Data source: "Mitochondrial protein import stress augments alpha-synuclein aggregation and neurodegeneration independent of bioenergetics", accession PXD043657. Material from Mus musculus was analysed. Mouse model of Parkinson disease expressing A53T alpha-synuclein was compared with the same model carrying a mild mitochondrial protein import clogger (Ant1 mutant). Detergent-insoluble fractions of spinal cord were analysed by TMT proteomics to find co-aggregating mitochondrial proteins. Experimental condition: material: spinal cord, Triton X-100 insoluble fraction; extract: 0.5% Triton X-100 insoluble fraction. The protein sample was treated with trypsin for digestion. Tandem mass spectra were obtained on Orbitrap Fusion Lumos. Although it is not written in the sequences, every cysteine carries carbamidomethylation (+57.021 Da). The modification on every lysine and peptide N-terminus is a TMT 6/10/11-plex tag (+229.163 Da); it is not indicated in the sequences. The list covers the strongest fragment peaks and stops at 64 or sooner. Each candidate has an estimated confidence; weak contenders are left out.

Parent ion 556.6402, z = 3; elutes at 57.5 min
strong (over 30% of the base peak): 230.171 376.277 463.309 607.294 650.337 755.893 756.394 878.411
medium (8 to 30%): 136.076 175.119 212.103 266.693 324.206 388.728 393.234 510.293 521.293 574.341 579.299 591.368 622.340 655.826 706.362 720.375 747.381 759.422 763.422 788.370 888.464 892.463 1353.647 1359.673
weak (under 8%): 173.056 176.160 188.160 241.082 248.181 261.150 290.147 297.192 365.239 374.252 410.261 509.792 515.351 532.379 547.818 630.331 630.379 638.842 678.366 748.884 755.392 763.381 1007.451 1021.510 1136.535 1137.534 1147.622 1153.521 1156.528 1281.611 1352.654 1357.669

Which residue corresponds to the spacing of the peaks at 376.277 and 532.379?
Delta = 156.102; match: arginine (R) (residue mass 156.101).

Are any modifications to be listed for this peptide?
No, none to report.

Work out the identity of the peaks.
  376.28 y1
  532.38 y2
  266.69 y2^2
  324.21 y3^2
  388.73 y4^2
  509.79 y6^2
  1147.62 y7
  393.23 b1
  521.29 b2
  650.34 b3
  763.42 b4
  892.46 b5
  1021.51 b6
  1136.54 b7
  515.35 y2-17
  630.38 y3-17
  759.42 y4-17
  888.46 y5-17
  365.24 a1
  622.34 a3
  136.08 imm(Y)
  230.17 cleaved tag
  1137.53 b7 M+1

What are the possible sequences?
{"YQEIEEDRK": "very strong, 99%"}

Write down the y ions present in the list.
y1, y2, y3, y4, y6 and y7.

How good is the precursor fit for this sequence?
m/z (calc) = 556.6383; error = +3.3 ppm.